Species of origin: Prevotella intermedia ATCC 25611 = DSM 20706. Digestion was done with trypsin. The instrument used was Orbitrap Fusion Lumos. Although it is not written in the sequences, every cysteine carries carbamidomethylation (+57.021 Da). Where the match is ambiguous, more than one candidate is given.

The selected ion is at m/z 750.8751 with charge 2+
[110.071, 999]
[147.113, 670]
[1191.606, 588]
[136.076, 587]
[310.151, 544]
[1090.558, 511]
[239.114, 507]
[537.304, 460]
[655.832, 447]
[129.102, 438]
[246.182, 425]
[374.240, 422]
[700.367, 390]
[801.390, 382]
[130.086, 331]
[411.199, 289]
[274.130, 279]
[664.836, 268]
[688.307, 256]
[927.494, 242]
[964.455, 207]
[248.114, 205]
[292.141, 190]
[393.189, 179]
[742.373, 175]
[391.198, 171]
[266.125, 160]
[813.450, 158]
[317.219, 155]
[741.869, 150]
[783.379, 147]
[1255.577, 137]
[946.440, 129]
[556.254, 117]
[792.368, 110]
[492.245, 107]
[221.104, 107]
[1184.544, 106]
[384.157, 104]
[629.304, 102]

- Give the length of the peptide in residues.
  The peptide is 13 residues long.

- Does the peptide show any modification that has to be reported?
  No modification to report.

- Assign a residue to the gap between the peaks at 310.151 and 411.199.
  The gap is 101.048, which matches threonine (T), residue mass 101.048.

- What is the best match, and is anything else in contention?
  ATHTYNIYYGAVK
P(correct): 0.99
Competing matches: -

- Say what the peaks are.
  immonium H: 110.071
y1-H2O: 129.102
y1-NH3: 130.086
immonium Y: 136.076
y1: 147.113
internal TH-H2O: 221.104
internal TH: 239.114
y2: 246.182
b3-H2O: 292.141
b3: 310.151
y3: 317.219
y4: 374.240
internal YYG: 384.157
internal YNI: 391.198
b4-H2O: 393.189
b4: 411.199
internal TYNI: 492.245
y5: 537.304
b5-H2O: 556.254
y11-H2O++: 655.832
y11++: 664.836
b6: 688.307
y6: 700.367
precursor-H2O++: 741.869
precursor-H2O++ iso1: 742.373
b7-H2O: 783.379
b7: 801.390
y7: 813.450
y8: 927.494
b8-H2O: 946.440
b8: 964.455
y9: 1090.558
b10: 1184.544
y10: 1191.606
b11: 1255.577

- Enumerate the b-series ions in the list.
  b3, b4, b6, b7, b8, b10 and b11.